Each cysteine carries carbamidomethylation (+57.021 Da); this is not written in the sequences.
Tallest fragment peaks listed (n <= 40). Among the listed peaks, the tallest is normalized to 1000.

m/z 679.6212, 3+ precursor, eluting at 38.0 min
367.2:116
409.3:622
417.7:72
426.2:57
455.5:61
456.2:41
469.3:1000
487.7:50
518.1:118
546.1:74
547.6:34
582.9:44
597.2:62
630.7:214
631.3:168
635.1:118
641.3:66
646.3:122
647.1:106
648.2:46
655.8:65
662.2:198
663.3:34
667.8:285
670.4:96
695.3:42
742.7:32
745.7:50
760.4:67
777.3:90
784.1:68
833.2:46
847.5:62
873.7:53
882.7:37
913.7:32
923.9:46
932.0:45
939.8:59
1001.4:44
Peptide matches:
#1 SATLSSTESTAS[Phospho]GMQDEVR - 0.70
#2 SATLSSTES[Phospho]TASGMQDEVR - 0.15
#3 SATLSSTEST[Phospho]ASGMQDEVR - 0.10
The doubt is over which residue is modified.
Taxon: Mus musculus
Peaks accounted for (best match): 518.1 (y4); 417.7 (y7^2+); 1001.4 (y8); 695.3 (y12^2+); 745.7 (y13^2+); 939.8 (y17^2+); 487.7 (y9-H3PO4^2+); 630.7 (y11^2+ or b13^2+); 646.3 (y5 or y12-H3PO4^2+); 777.3 (y6 or b8)

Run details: Organism: Mus musculus. The sample: run type: fraction series; material: testis; extract: phosphopeptides, SCX-IMAC enrichment; fraction: 4. Protease for the digest: trypsin. The peptide ions were fragmented by CID; the mass spectrometer was LTQ Orbitrap. Expect fragment mass errors of up to 0.5 m/z.